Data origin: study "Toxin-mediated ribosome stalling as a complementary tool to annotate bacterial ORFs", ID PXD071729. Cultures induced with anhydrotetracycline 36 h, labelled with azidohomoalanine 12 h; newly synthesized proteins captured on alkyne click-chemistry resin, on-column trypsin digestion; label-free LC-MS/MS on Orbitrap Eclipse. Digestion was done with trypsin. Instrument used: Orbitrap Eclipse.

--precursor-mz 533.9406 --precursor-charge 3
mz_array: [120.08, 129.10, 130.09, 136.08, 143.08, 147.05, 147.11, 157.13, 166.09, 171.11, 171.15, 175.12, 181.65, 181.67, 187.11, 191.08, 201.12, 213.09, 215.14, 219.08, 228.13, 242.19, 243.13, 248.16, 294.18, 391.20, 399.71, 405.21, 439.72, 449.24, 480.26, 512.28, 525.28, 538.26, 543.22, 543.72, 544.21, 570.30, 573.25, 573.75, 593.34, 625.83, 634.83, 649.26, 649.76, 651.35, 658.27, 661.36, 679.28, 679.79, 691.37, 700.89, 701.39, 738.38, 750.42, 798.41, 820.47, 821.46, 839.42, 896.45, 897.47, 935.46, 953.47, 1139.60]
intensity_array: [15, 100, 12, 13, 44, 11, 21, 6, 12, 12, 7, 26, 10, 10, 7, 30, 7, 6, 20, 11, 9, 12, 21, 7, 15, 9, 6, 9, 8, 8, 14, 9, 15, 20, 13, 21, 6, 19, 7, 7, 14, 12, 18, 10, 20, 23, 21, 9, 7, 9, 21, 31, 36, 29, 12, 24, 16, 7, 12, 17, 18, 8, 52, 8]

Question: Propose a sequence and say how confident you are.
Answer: SMIELEVHQADVTK
Certainty: firm

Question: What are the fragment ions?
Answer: 129.10 [y1-H2O], 191.08 [a2], 798.41 [y7], 147.11 [y1], 691.37 [y12^2+], 570.30 [y10^2+], 634.83 [y11^2+], 897.47 [y8], 625.83 [y11-H2O^2+], 130.09 [y1-NH3], 219.08 [b2], 661.36 [y6], 391.20 [y7-NH3^2+], 1139.60 [y10], 449.24 [y8^2+], 248.16 [y2], 399.71 [y7^2+]
Further peaks fit a co-eluting peptide: LGGTSLFTDR, charge 2, m/z 533.78; its peaks: 171.11 [b2], 175.12 [y1], 228.13 [b3], 538.26 [y4], 651.35 [y5], 738.38 [y6], 839.42 [y7], 896.45 [y8], 953.47 [y9]